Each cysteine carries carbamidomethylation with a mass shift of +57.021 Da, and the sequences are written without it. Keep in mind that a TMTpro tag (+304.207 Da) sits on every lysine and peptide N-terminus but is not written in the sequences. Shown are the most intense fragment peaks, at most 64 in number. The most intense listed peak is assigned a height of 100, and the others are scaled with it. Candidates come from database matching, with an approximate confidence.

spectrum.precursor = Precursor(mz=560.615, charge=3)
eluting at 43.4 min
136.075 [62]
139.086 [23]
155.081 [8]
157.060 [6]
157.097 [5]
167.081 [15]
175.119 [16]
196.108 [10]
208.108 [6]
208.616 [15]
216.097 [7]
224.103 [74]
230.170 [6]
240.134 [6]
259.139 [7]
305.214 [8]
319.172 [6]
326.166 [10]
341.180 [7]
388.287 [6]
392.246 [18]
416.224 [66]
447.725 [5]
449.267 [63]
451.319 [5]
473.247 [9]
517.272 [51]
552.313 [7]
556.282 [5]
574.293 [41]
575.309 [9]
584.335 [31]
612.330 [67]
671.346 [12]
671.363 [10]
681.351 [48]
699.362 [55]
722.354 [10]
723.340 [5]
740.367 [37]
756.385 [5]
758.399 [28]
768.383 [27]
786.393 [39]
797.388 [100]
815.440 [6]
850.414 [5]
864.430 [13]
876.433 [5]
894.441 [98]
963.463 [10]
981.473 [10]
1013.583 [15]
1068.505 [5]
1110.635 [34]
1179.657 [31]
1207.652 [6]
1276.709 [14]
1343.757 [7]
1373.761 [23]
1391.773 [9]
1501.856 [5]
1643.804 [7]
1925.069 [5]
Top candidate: SGYSSPGS(-18.01)PGTPGSR, probability 0.90
Elemental formula: C65[13C]7H111N19[15N]2O25
Theoretical neutral mass: 1678.8236 Da
Explained intensity: 79%
Cleavages seen: 13 of 14
Observed mass: 1678.823 Da
Fragment annotation:
- 797.388: y(9)
- 894.441: y(10)
- 224.103: internal PGS(-18.01)
- 612.330: b(3)
- 416.224: y(4)
- 449.267: b(2)
- 136.075: Y immonium
- 699.362: b(4)
- 517.272: y(5)
- 681.351: b(4)-H2O
- 574.293: y(6)
- 786.393: b(5)
- 740.367: y(8)
- 584.335: a(3)
- 758.399: a(5)
- 768.383: b(5)-H2O
- 139.086: internal S(-18.01)P-CO
- 392.246: b(1)
- 175.119: y(1)
- 208.616: y(4)^2
- 167.081: internal S(-18.01)P
- 671.346: y(7)
- 963.463: y(11)-H2O
- 722.354: y(8)-H2O
- 671.363: a(4)
- 981.473: y(11)
- 305.214: whole tag
- 155.081: internal PG
- 259.139: y(5)^2
- 319.172: y(3)
- 1068.505: y(12)
- 723.340: y(8)-NH3
- 447.725: y(10)^2
- 876.433: y(10)-H2O
- 556.282: y(6)-H2O

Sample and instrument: Sample: Rattus norvegicus. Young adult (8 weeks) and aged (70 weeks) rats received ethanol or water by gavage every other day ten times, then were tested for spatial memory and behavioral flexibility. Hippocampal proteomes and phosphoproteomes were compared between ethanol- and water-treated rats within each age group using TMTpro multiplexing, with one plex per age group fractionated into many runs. Recorded for this sample: material: hippocampus; time: aged (70 weeks old at start); extract: phosphopeptide enrichment; tmt mix: ethanol gavage and water gavage rats; fraction: 5. Digestion protease: trypsin. Measured on Q Exactive HF.